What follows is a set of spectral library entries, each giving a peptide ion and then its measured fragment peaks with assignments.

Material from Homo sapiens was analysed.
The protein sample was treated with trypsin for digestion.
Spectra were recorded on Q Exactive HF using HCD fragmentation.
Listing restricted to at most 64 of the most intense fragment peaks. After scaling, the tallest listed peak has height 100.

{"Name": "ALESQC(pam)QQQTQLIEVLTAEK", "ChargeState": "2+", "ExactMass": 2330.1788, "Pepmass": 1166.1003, "mass_to_charge": [1803.919, 1802.943, 1786.860, 1785.895, 1629.884, 1628.890, 1611.845, 1606.195, 1546.728, 1500.829, 1483.799, 1482.787, 1448.678, 1447.677, 1430.669, 1429.660, 1411.678, 1374.740, 1372.776, 1355.744, 1244.711, 1170.522, 1148.558, 1143.664, 1131.594, 1131.273, 1127.642, 1116.563, 1027.869, 1015.609, 1007.699, 959.435, 957.500, 950.481, 903.521, 902.676, 902.528, 831.369, 789.435, 771.423, 730.887, 715.839, 703.307, 660.391, 561.323, 542.206, 529.261, 511.255, 448.241, 431.172, 401.202, 347.193, 345.141, 327.130, 314.172, 309.119, 303.112, 276.156, 258.145, 243.134, 216.098, 199.072, 185.129, 175.120], "rel_int": [30, 36, 6, 13, 27, 22, 18, 10, 15, 45, 30, 6, 13, 11, 12, 6, 7, 14, 38, 20, 79, 7, 6, 32, 16, 7, 6, 6, 6, 38, 10, 15, 7, 16, 27, 10, 52, 17, 100, 12, 12, 6, 18, 52, 92, 6, 15, 14, 84, 21, 7, 38, 11, 18, 22, 14, 24, 20, 17, 12, 12, 11, 41, 11], "ann": ["", "y15", "", "y15-NH3", "y14 isotope", "y14", "y14-NH3", "", "", "y13", "y13-NH3", "", "", "", "", "b12", "b12-H2O", "", "y12", "y12-NH3", "y11", "b10-H2O", "", "y10", "", "", "", "", "", "y9", "", "b8", "", "", "", "", "y8", "b7", "y7", "y7-H2O", "", "", "b6", "y6", "y5", "", "b5", "b5-H2O", "y4", "internal QC(pam)Q", "b4", "y3", "internal ESQ", "internal ESQ-H2O", "b3", "", "internal QC(pam)", "y2", "y2-H2O", "internal LE", "internal SQ", "", "b2", ""]}
Assignment confidence: 90%